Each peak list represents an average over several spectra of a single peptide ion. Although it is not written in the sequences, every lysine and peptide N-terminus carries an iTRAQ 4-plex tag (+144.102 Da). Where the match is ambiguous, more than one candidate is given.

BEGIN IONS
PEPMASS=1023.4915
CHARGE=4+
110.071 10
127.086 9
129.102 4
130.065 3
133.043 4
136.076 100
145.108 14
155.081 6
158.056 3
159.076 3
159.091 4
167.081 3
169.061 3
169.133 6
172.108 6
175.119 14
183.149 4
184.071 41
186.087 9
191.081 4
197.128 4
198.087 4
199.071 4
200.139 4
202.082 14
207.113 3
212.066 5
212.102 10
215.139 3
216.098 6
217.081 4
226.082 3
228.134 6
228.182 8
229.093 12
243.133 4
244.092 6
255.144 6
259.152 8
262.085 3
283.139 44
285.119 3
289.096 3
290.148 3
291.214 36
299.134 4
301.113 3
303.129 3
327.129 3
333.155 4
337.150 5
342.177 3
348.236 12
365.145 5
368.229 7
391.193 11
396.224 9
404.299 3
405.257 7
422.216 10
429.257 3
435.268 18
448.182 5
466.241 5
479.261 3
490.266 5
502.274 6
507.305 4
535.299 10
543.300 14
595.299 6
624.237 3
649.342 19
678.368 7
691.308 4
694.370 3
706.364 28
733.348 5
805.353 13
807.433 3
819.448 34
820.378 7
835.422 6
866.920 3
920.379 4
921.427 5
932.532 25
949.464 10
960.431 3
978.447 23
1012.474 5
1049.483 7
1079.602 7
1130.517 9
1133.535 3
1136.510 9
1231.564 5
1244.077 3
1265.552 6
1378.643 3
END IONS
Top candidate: NYLNWNPNSNNNLINNSIDKNDTPLDNSNGNSGR (confidence 90%)
Mods: only the fixed ones
Molecular formula: C164[13C]6H264N54[15N]2O62
Explained intensity: 30%
Fragment assignments: 175.12 [y1 +R], 691.31 [y7], 805.35 [y8 +N], 920.38 [y9 +D], 1130.52 [y11 +PL], 1231.56 [y12 +T], 866.92 [y15^2+ +KND], 259.15 [b1 +N], 422.22 [b2 +Y], 535.30 [b3 +L], 649.34 [b4 +N], 835.42 [b5 +W], 949.46 [b6 +N], 337.15 [y7-H2O^2+], 507.31 [a3], 807.43 [a5], 299.13 [int(PNS)], 342.18 [int(NNL)], 391.19 [int(YLN)], 502.27 [int(DKN)], 136.08 [imm(Y)], 159.09 [imm(W)], 145.11 [intact tag]

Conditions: Material from Plasmodium falciparum was analysed. The experiment used HCD for fragmentation.